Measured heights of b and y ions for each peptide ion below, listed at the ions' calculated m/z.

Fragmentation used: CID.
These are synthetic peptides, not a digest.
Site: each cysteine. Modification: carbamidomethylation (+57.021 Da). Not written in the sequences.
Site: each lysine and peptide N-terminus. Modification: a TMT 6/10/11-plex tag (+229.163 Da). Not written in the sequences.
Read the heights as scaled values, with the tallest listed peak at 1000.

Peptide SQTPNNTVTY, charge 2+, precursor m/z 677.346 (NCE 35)
[283.129,489] (y2)
[382.197,43] (y3)
[445.261,64] (b2)
[483.245,43] (y4)
[546.308,213] (b3)
[597.288,21] (y5)
[711.331,11] (y6)
[757.404,11] (b5)
[808.384,170] (y7)
[871.447,53] (b6)
[909.431,64] (y8)
[972.495,96] (b7)
[1071.563,1000] (b8)

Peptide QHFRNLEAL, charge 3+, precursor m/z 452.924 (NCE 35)
[132.102,40] (y1)
[203.139,90] (y2)
[248.147,30] (b2++)
[321.682,10] (b3++)
[399.732,20] (b4++)
[431.743,10] (y7++)
[495.288,20] (b2)
[513.296,50] (b6++)
[577.817,530] (b7++)
[613.336,1000] (b8++)
[715.410,10] (y6)
[862.478,10] (y7)

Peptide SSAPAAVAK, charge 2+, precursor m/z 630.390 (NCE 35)
[317.202,150] (b1)
[344.731,20] (y5++)
[376.276,650] (y1)
[393.258,40] (y6++)
[404.234,250] (b2)
[428.776,80] (y7++)
[447.313,660] (y2)
[472.292,60] (y8++)
[475.271,740] (b3)
[546.381,260] (y3)
[572.324,150] (b4)
[617.418,260] (y4)
[643.361,140] (b5)
[688.456,130] (y5)
[714.398,230] (b6)
[785.508,1000] (y6)
[813.467,330] (b7)
[856.545,280] (y7)
[884.504,240] (b8)
[943.577,150] (y8)

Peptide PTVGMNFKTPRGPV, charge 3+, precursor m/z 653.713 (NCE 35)
[215.139,57] (y2)
[272.160,29] (y3)
[428.262,143] (y4)
[492.314,114] (y7++)
[525.314,314] (y5)
[527.339,229] (b3)
[565.848,229] (y8++)
[584.361,200] (b4)
[622.869,428] (y9++)
[626.362,286] (y6)
[667.389,628] (b8++)
[688.390,114] (y10++)
[715.401,143] (b5)
[716.900,486] (y11++)
[717.913,1000] (b9++)
[766.434,371] (y12++)
[816.958,257] (y13++)
[829.444,229] (b6)
[844.490,143] (b11++)
[873.000,57] (b12++)
[921.527,29] (b13++)
[976.512,57] (b7)
[983.620,86] (y7)
[1130.688,29] (y8)
[1244.731,29] (y9)
[1432.793,29] (y11)

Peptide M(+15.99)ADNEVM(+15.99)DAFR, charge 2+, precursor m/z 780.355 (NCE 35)
[322.187,30] (y2)
[377.206,150] (b1)
[377.681,30] (y6++)
[393.224,1000] (y3)
[448.243,50] (b2)
[499.224,750] (y8++)
[508.251,70] (y4)
[556.737,10] (y9++)
[563.270,540] (b3)
[592.256,20] (y10++)
[655.287,40] (y5)
[677.313,60] (b4)
[754.355,220] (y6)
[806.355,190] (b5)
[883.398,40] (y7)
[905.424,130] (b6)
[997.441,850] (y8)
[1052.459,60] (b7)
[1112.468,80] (y9)
[1167.486,430] (b8)
[1183.505,170] (y10)
[1238.523,60] (b9)
[1385.591,100] (b10)

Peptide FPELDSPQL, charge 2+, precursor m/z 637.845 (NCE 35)
[260.160,20] (y2)
[357.213,490] (y3)
[377.239,120] (b1)
[444.245,140] (y4)
[559.272,60] (y5)
[603.334,90] (b3)
[672.356,40] (y6)
[716.418,100] (b4)
[831.445,220] (b5)
[898.452,80] (y8)
[918.477,1000] (b6)
[1015.530,20] (b7)
[1143.588,30] (b8)

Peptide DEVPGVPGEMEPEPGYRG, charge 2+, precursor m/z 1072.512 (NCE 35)
[474.240,780] (b2)
[549.278,430] (y5)
[573.308,850] (b3)
[670.361,40] (b4)
[709.324,10] (y13++)
[727.382,320] (b5)
[775.373,450] (y7)
[786.362,10] (y15++)
[826.451,580] (b6)
[900.417,10] (y17++)
[904.416,40] (y8)
[980.525,10] (b8)
[1035.456,140] (y9)
[1109.568,70] (b9)
[1164.499,20] (y10)
[1221.521,40] (y11)
[1240.608,40] (b10)
[1318.573,1000] (y12)
[1369.651,240] (b11)
[1417.642,40] (y13)
[1474.663,90] (y14)
[1571.716,910] (y15)
[1595.746,170] (b13)
[1670.784,120] (y16)
[1799.827,80] (y17)

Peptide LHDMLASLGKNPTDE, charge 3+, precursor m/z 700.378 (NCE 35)
[263.087,20] (y2)
[298.174,40] (b3++)
[343.254,40] (b1)
[364.135,110] (y3)
[420.236,160] (b5++)
[455.755,190] (b6++)
[461.188,230] (y4)
[480.313,10] (b2)
[495.259,40] (y7++)
[499.271,180] (b7++)
[551.801,80] (y8++)
[555.813,90] (b8++)
[575.231,190] (y5)
[584.323,140] (b9++)
[595.340,190] (b3)
[630.835,60] (y10++)
[687.377,50] (y11++)
[726.381,60] (b4)
[752.898,20] (y12++)
[762.952,760] (b10++)
[810.411,10] (y13++)
[819.974,1000] (b11++)
[839.465,70] (b5)
[868.500,20] (b12++)
[910.502,110] (b6)
[919.024,20] (b13++)
[932.489,70] (y6)
[976.537,20] (b14++)
[989.510,320] (y7)
[997.534,50] (b7)
[1102.594,40] (y8)
[1110.618,20] (b8)
[1189.626,40] (y9)
[1260.663,20] (y10)

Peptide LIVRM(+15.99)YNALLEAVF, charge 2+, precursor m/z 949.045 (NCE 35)
[343.254,20] (b1)
[456.338,10] (b2)
[555.407,10] (b3)
[603.847,20] (b8++)
[660.389,80] (b9++)
[671.845,40] (y11++)
[716.931,130] (b10++)
[781.452,310] (b11++)
[816.971,1000] (b12++)
[858.543,10] (b5)
[866.505,520] (b13++)
[1206.687,20] (b8)
[1319.771,30] (b9)
[1432.855,30] (b10)
[1561.897,10] (b11)

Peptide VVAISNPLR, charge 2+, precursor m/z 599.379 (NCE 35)
[175.119,70] (y1)
[288.203,10] (y2)
[329.239,480] (b1)
[350.211,20] (y6++)
[385.256,120] (y3)
[428.307,310] (b2)
[499.344,510] (b3)
[586.331,190] (y5)
[612.428,270] (b4)
[699.460,370] (b5)
[770.452,520] (y7)
[813.503,560] (b6)
[869.520,1000] (y8)
[910.556,60] (b7)
[1023.640,220] (b8)